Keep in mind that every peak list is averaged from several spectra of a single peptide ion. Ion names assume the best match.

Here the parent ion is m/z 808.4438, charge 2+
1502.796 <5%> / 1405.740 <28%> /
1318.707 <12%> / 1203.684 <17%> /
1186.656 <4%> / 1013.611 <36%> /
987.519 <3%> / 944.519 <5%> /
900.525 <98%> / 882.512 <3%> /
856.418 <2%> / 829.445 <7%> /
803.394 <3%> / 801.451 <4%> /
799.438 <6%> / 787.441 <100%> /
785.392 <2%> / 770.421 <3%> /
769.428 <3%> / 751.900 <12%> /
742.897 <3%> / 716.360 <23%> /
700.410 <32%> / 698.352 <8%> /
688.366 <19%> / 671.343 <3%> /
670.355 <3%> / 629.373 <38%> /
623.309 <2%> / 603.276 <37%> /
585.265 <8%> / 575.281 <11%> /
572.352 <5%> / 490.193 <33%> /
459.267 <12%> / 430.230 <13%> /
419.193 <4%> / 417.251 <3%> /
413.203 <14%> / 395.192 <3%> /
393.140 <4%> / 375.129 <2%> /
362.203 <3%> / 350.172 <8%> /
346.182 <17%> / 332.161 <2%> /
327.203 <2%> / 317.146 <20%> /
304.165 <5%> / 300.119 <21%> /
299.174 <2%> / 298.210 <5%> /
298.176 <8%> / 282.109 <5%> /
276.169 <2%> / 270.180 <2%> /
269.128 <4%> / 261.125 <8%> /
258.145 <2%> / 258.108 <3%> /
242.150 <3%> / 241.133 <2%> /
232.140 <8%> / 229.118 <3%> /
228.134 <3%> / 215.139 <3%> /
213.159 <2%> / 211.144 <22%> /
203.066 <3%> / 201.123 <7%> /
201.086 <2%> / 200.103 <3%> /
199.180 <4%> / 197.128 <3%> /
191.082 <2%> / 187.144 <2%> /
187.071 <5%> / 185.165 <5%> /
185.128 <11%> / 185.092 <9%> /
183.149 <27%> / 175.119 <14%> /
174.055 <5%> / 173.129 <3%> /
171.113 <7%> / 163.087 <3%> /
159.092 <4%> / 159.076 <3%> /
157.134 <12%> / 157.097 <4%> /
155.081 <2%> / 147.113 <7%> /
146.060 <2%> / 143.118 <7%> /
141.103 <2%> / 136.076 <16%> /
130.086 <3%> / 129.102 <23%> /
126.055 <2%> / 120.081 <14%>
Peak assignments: 175.12 is y1 +R, 232.14 is y2 +G, 346.18 is y3 +N, 459.27 is y4 +I, 572.35 is y5 +L, 629.37 is y6 +G, 700.41 is y7 +A, 787.44 is y8 +S, 900.53 is y9 +L, 1013.61 is y10 +L, 1203.68 is y11 +W[Trp->Kynurenin], 1318.71 is y12 +D, 1405.74 is y13 +S, 1502.80 is y14 +P, 751.90 is y14++, 211.14 is b2 +LP, 298.18 is b3 +S, 413.20 is b4 +D, 603.28 is b5 +W[Trp->Kynurenin], 716.36 is b6 +L, 829.45 is b7 +L, 987.52 is b9 +SA, 769.43 is y8-H2O, 770.42 is y8-NH3, 882.51 is y9-H2O, 1186.66 is y11-NH3, 742.90 is y14-H2O++, 395.19 is b4-H2O, 585.27 is b5-H2O, 698.35 is b6-H2O, 183.15 is a2, 270.18 is a3, 575.28 is a5, 688.37 is a6, 801.45 is a7, 799.44 is prec-H2O++, 143.12 is int(GL-CO), 157.10 is int(PS-CO), 159.08 is int(SA), 171.11 is int(GL), 173.13 is int(LS-CO), 185.09 is int(PS), 201.12 is int(LS), 203.07 is int(SD), 228.13 is int(IN), 242.15 is int(AGL), 276.17 is int(W[Trp->Kynurenin]L-CO), 282.11 is int(PSD-H2O), 300.12 is int(PSD), 304.17 is int(W[Trp->Kynurenin]L), 375.13 is int(SDW[Trp->Kynurenin]-H2O), 393.14 is int(SDW[Trp->Kynurenin]), 417.25 is int(W[Trp->Kynurenin]LL), 419.19 is int(DW[Trp->Kynurenin]L), 490.19 is int(PSDW[Trp->Kynurenin]), 159.09 is imm(W), 299.17 is b3 13C
Putative peptide: LPSDW[Trp->Kynurenin]LLSAGLINGR
Chance of being right: 99%
Mods: oxidation to kynurenine on W5
Elemental formula: C72H118N20O22
Theoretical neutral mass: 1614.8730 Da
Share of listed intensity explained: 77%
Bonds covered: 14 of 14
Protein match: 5-methyltetrahydropteroyltriglutamate--homocysteine methyltransferase (metE, P25665)
Species: Escherichia coli
Order taken from the database: none

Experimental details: Organism of origin: Escherichia coli. Fragmentation type: HCD.